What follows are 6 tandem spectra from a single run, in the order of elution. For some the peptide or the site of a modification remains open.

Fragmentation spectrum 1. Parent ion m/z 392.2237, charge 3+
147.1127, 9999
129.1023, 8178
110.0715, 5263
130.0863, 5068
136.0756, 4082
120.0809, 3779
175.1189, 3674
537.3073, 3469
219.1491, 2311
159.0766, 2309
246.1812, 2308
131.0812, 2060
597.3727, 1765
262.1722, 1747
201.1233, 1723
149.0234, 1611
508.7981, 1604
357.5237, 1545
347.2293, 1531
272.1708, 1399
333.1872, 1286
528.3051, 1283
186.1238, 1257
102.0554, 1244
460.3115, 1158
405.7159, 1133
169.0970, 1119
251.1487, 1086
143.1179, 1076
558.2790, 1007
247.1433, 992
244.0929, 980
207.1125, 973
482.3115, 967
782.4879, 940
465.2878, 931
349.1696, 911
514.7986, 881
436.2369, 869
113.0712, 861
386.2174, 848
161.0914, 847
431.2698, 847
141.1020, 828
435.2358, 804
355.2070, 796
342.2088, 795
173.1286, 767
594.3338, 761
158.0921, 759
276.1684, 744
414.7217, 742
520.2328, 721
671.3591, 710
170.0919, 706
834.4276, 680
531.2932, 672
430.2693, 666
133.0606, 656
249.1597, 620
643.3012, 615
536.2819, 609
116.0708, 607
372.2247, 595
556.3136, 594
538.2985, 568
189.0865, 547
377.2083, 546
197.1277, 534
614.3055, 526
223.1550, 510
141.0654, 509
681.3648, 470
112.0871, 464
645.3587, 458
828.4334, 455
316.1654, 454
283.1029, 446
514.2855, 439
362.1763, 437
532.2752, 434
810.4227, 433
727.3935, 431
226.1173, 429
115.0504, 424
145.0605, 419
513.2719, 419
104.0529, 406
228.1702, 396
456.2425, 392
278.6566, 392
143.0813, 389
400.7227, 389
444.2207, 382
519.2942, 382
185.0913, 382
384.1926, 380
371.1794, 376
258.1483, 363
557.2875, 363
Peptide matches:
#1 TGSFK[Carbamidomethyl]HLTVK [moderate, 75%]
Peak labels: y1 = 147.1127 | y2 = 246.1812 | y3 = 347.2293 | y4 = 460.3115 | y5 = 597.3727 | y6 = 782.4879 | y8^2 = 508.7981 | y9^2 = 537.3073 | b2 = 159.0766 | b7 = 828.4334 | b7^2 = 414.7217 | y1-H2O = 129.1023 | y1-NH3 = 130.0863 | y2-H2O = 228.1702 | y9-H2O^2 = 528.3051 | b2-H2O = 141.0654 | b7-H2O = 810.4227 | b7-H2O^2 = 405.7159 | b8-H2O^2 = 456.2425 | a2 = 131.0812 | parent-H2O^3 = 386.2174 | GS internal = 145.0605 | TV-CO internal = 173.1286 | TV internal = 201.1233 | HL-CO internal = 223.1550 | HL internal = 251.1487 | imm H = 110.0715 | imm F = 120.0809

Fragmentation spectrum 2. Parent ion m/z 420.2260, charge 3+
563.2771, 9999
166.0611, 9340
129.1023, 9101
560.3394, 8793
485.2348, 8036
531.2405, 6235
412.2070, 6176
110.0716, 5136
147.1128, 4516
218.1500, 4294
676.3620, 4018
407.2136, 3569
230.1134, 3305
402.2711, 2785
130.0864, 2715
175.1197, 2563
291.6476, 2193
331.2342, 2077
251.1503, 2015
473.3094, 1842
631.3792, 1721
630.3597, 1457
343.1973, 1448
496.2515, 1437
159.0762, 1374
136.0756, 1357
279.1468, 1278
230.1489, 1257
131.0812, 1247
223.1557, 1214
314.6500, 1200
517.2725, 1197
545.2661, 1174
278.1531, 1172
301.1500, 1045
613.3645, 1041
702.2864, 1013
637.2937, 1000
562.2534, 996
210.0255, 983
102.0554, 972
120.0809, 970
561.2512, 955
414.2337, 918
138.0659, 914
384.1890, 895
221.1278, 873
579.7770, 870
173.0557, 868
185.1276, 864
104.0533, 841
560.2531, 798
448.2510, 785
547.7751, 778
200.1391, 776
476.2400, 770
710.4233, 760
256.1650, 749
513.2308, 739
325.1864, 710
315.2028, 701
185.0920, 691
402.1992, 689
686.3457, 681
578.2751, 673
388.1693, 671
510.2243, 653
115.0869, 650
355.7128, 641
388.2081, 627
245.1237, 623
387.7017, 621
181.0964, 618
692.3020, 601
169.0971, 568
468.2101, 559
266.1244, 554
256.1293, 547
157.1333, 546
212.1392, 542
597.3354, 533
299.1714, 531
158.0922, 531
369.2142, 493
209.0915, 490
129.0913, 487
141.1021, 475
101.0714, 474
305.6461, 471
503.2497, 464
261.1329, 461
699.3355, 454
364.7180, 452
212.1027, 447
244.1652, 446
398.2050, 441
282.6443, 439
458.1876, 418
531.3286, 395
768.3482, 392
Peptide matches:
#1 TKGDT[Formyl]PASAALAK [high, 90%]
Cleavages seen: 10 of 12; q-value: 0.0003
Peak labels: y1 = 147.1128 | y2 = 218.1500 | y3 = 331.2342 | y4 = 402.2711 | y5 = 473.3094 | y6 = 560.3394 | y7 = 631.3792 | y8^2 = 364.7180 | b2 = 230.1489 | b4 = 402.1992 | b5 = 531.2405 | b5^2 = 266.1244 | b6^2 = 314.6500 | b7 = 699.3355 | y1-H2O = 129.1023 | y1-NH3 = 130.0864 | y2-H2O = 200.1391 | y7-H2O = 613.3645 | y8-H2O = 710.4233 | y8-H2O^2 = 355.7128 | b2-H2O = 212.1392 | b4-H2O = 384.1890 | b5-H2O = 513.2308 | b6-H2O^2 = 305.6461 | b8-H2O = 768.3482 | b12-H2O^2 = 547.7751 | a5 = 503.2497 | ASA-H2O internal = 212.1027 | ASA internal = 230.1134 | PAS internal = 256.1293 | AAL internal = 256.1650 | KGD internal = 301.1500 | SAAL internal = 343.1973 | PASAA internal = 398.2050

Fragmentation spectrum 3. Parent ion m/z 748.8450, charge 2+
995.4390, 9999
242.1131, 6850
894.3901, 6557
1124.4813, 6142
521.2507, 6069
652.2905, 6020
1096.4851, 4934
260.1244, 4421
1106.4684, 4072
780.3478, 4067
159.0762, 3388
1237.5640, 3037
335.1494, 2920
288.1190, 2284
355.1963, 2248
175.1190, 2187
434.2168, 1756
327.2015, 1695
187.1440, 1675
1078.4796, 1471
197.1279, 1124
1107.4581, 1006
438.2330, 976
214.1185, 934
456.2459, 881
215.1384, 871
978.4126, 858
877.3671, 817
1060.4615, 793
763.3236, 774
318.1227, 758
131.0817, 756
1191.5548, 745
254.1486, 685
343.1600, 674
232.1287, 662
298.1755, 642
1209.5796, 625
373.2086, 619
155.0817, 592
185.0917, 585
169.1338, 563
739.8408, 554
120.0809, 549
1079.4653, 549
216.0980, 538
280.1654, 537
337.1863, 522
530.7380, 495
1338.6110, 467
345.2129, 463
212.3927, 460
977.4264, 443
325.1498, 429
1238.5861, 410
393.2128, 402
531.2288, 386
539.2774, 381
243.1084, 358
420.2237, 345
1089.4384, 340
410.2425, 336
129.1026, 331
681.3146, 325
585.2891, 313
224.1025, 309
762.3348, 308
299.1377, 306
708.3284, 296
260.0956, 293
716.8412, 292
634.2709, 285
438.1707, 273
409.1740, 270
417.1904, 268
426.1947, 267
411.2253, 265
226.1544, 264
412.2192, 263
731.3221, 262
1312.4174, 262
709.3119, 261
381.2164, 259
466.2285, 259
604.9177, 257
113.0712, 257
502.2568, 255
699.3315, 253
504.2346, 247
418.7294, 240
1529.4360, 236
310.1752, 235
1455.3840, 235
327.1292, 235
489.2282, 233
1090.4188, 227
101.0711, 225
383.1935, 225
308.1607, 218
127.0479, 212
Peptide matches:
#1 TGTLT[Formyl]TNQMSVC[Carbamidomethyl]R [high, 90%]
Cleavages seen: 11 of 12; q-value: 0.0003
Peak labels: y1 = 175.1190 | y2 = 335.1494 | y3 = 434.2168 | y4 = 521.2507 | y5 = 652.2905 | y6 = 780.3478 | y7 = 894.3901 | y8 = 995.4390 | y9 = 1124.4813 | y10 = 1237.5640 | y11 = 1338.6110 | b2 = 159.0762 | b3 = 260.1244 | b4 = 373.2086 | y2-NH3 = 318.1227 | y3-NH3 = 417.1904 | y6-H2O = 762.3348 | y6-NH3 = 763.3236 | y7-NH3 = 877.3671 | y8-H2O = 977.4264 | y8-NH3 = 978.4126 | y9-H2O = 1106.4684 | y9-NH3 = 1107.4581 | b3-H2O = 242.1131 | b4-H2O = 355.1963 | b6-H2O = 585.2891 | b7-H2O = 699.3315 | a2 = 131.0817 | a3 = 232.1287 | a4 = 345.2129 | parent-H2O^2 = 739.8408 | TL-CO internal = 187.1440 | TL-H2O internal = 197.1279 | TL internal = 215.1384 | TN internal = 216.0980 | NQ internal = 243.1084 | imm Q = 101.0711

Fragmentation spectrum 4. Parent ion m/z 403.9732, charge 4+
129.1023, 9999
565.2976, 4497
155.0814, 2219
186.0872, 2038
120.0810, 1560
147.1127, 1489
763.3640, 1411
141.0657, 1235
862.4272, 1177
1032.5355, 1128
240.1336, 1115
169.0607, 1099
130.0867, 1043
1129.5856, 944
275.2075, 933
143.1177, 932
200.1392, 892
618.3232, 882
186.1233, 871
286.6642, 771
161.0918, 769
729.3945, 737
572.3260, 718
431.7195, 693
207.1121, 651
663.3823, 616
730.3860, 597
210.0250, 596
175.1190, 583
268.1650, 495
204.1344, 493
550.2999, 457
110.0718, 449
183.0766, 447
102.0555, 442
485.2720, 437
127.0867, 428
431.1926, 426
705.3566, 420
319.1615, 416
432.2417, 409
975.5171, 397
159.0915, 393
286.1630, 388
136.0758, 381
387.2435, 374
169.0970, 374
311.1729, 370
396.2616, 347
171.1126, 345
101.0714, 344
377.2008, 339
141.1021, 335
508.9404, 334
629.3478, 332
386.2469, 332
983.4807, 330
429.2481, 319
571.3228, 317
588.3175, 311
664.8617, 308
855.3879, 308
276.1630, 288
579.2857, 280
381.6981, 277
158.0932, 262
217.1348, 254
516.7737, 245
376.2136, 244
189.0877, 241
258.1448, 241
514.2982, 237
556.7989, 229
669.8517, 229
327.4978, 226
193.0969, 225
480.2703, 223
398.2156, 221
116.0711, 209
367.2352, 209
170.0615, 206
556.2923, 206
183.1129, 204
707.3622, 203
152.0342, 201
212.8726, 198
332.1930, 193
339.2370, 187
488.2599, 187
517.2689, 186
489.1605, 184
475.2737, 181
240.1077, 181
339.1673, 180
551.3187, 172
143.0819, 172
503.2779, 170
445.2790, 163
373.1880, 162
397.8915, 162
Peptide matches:
#1 ANVAKPGLVD[Dehydrated]DFEKK [low, 45%]
#2 ANVAKPGLVDD[Dehydrated]FEKK [low, 45%]
The doubt is over which residue is modified.
Peak labels for the first candidate: y1 = 147.1127 | y2 = 275.2075 | y4 = 551.3187 | y4^2 = 276.1630 | y6 = 763.3640 | y7 = 862.4272 | y7^2 = 431.7195 | y8 = 975.5171 | y8^2 = 488.2599 | y9 = 1032.5355 | y9^2 = 516.7737 | y10 = 1129.5856 | y10^2 = 565.2976 | y10^3 = 377.2008 | y11^2 = 629.3478 | y12^2 = 664.8617 | b2 = 186.0872 | y1-H2O = 129.1023 | y1-NH3 = 130.0867 | y10-H2O^2 = 556.2923 | b2-NH3 = 169.0607 | b4-NH3 = 339.1673 | b7-NH3^2 = 311.1729 | a2 = 158.0932 | PGL internal = 268.1650 | PGLV internal = 367.2352 | VAKP internal = 396.2616 | D[Dehydrated]DFE internal = 489.1605 | imm E = 102.0555 | imm F = 120.0810 | y10-H2O^2+i = 556.7989

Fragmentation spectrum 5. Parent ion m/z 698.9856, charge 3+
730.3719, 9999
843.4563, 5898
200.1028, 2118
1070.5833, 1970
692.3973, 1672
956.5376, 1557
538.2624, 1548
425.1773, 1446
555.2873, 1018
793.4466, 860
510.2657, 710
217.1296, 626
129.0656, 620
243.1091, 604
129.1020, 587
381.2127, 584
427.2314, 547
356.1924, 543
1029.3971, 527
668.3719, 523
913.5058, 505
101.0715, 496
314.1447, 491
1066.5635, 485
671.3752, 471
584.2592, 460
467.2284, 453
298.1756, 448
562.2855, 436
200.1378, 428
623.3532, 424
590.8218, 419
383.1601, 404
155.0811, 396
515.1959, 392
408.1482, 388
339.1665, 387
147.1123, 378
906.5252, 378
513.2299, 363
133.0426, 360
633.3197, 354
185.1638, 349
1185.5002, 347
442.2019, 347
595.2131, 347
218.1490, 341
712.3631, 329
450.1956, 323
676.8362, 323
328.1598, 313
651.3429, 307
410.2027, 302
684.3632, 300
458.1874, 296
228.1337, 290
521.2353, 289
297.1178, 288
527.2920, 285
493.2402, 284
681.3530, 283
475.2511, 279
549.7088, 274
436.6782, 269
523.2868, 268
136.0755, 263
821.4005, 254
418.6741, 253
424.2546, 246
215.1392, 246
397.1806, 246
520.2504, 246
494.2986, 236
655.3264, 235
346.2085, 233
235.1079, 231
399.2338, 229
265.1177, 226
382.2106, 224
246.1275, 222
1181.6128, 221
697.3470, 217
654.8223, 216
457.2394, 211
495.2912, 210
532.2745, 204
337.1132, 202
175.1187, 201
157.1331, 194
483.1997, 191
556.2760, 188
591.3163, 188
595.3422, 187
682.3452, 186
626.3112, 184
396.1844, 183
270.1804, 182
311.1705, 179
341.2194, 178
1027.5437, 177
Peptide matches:
#1 K[Formyl]HNNC[Carbamidomethyl]M[Oxidation]AEC[Carbamidomethyl]LTPTIYAK [very low, 20%]
#2 [Formyl]-KHNNC[Carbamidomethyl]M[Oxidation]AEC[Carbamidomethyl]LTPTIYAK [very low, 5%]
The doubt is over which residue is modified.
Peak labels for the first candidate: y1 = 147.1123 | y2 = 218.1490 | y3 = 381.2127 | y4 = 494.2986 | y5 = 595.3422 | y5^2 = 298.1756 | y6 = 692.3973 | y7 = 793.4466 | y8 = 906.5252 | y9 = 1066.5635 | b8 = 1029.3971 | b8^2 = 515.1959 | b9^2 = 595.2131 | y2-H2O = 200.1378 | a1 = 129.1020 | imm C(cam) = 133.0426 | imm Y = 136.0755

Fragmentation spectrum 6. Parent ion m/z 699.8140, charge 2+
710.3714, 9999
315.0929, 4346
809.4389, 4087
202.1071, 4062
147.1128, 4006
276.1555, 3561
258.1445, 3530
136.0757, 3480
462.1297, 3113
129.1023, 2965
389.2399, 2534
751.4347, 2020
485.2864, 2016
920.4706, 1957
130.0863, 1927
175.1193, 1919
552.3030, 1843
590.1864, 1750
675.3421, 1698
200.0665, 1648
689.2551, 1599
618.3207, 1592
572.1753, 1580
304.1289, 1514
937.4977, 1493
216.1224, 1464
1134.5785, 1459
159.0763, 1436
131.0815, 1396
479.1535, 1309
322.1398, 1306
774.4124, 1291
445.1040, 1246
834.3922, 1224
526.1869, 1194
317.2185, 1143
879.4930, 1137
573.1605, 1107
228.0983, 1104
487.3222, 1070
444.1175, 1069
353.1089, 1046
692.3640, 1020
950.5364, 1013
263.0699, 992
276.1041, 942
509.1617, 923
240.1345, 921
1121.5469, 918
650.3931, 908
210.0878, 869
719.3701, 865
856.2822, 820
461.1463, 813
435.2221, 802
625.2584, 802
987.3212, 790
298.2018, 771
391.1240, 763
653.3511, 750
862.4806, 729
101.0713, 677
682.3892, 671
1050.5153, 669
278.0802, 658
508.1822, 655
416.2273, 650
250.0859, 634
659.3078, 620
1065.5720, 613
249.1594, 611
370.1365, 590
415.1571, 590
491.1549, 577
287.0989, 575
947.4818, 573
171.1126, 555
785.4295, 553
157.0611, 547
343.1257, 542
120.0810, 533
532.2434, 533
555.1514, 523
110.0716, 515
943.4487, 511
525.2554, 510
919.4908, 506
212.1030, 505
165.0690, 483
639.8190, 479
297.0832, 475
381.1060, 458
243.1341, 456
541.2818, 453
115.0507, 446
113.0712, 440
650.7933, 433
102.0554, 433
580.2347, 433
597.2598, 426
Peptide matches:
#1 [Formyl]-GNDM[Oxidation]QVGTYIEK [moderate, 80%]
Peak labels: y1 = 147.1128 | y2 = 276.1555 | y3 = 389.2399 | y4 = 552.3030 | y5 = 653.3511 | y6 = 710.3714 | y7 = 809.4389 | y8 = 937.4977 | b2 = 200.0665 | b3 = 315.0929 | b4 = 462.1297 | b5 = 590.1864 | b6 = 689.2551 | y1-H2O = 129.1023 | y1-NH3 = 130.0863 | y2-H2O = 258.1445 | y6-H2O = 692.3640 | y8-H2O = 919.4908 | y8-NH3 = 920.4706 | b3-H2O = 297.0832 | b4-H2O = 444.1175 | b4-NH3 = 445.1040 | b5-CH4SO = 526.1869 | b5-H2O = 572.1753 | b5-NH3 = 573.1605 | b6-CH4SO = 625.2584 | a3 = 287.0989 | GT-CO internal = 131.0815 | GT internal = 159.0763 | IE internal = 243.1341 | DM[Oxidation] internal = 263.0699 | GTY-H2O internal = 304.1289 | GTY internal = 322.1398 | GTYI internal = 435.2221 | imm Q = 101.0713 | imm E = 102.0554 | imm Y = 136.0757

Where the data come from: The origin of the sample is Mus musculus. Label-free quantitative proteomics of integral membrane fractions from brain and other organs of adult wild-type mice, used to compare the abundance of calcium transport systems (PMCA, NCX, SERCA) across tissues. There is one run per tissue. The protein sample was treated with trypsin for digestion.